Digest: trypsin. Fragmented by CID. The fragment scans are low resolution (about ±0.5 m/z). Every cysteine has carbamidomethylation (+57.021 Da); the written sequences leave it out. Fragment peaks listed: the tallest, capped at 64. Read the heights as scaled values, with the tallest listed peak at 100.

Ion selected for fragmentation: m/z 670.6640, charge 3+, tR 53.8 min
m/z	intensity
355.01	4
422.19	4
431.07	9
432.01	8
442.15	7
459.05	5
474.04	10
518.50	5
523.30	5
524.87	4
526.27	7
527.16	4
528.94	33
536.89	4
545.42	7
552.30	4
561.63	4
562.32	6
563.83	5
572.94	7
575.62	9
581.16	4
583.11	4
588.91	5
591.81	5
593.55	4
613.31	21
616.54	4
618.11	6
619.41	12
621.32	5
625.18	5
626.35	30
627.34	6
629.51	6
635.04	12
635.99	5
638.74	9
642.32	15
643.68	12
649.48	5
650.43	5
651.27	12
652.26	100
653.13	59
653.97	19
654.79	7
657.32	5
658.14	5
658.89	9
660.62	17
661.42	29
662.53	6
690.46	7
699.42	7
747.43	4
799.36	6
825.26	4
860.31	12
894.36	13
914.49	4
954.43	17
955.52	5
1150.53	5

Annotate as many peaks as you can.
613.31	y5
860.31	y7 +SC
431.07	y7++
528.94	y9++ +PV
825.26	b7
954.43	b8 +E
526.27	b9++ +P
1150.53	b10 +V
575.62	b10++
619.41	b11++ +S
699.42	b12++ +C
955.52	b8 13C

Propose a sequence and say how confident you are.
LNMHDTIEPVSCPVELR
Reliability: 0.99
Close rivals: nothing close